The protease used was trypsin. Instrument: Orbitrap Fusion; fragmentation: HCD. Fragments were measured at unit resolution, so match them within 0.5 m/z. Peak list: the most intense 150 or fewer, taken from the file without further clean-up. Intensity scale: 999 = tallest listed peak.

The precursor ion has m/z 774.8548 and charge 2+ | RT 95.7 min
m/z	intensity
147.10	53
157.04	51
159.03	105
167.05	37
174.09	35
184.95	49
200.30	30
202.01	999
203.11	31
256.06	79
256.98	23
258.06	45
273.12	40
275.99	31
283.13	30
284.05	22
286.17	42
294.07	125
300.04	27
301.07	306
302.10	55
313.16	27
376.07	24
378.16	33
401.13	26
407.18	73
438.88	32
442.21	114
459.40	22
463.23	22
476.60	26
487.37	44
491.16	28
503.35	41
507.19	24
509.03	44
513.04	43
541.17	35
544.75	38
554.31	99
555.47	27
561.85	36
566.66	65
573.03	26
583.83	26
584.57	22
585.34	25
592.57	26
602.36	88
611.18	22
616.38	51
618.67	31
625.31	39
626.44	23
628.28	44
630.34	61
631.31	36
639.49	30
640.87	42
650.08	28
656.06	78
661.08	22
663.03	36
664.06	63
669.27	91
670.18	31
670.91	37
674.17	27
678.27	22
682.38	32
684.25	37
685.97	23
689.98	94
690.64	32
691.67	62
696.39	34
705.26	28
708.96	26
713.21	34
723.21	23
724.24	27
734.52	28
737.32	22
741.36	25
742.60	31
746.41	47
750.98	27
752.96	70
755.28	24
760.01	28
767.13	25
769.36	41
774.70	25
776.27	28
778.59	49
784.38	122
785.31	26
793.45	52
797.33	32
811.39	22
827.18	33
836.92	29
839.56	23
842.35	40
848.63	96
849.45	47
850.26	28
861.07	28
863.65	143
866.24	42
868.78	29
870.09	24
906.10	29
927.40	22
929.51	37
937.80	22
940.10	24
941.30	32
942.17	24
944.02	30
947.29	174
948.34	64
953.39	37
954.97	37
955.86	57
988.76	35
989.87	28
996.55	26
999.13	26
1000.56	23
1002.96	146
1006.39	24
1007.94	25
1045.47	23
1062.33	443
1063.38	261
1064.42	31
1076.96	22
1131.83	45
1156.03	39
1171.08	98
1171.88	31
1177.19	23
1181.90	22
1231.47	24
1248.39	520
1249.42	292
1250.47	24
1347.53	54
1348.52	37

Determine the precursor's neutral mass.
The neutral mass is 1547.695 Da, from (m/z − 1.00728) × 2.

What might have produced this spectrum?
SNVWDYDDFIFK
Confidence: 99%

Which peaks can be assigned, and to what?
- y1, 147.10
- y2, 294.07
- y3, 407.18
- y4, 554.31
- y5, 669.27
- y6, 784.38
- y7, 947.29
- y8, 1062.33
- y9, 1248.39
- y10, 1347.53
- b2, 202.01
- b3, 301.07
- b5, 602.36
- b2-NH3, 184.95
- b3-H2O, 283.13
- a2, 174.09
- a3, 273.12
- imm W, 159.03
- y4 M+1, 555.47
- y5 M+1, 670.18
- y6 M+1, 785.31
- y7 M+1, 948.34
- y8 M+1, 1063.38
- y9 M+1, 1249.42
- y10 M+1, 1348.52

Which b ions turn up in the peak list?
b2, b3 and b5.

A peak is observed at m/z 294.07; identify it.
Peak at m/z 294.07, assigned y2: the last 2 residues (FK), charge 1+.

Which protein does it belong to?
Cell surface protein (HMPREF0389_01230, D6GSZ3), residues 2 to 13.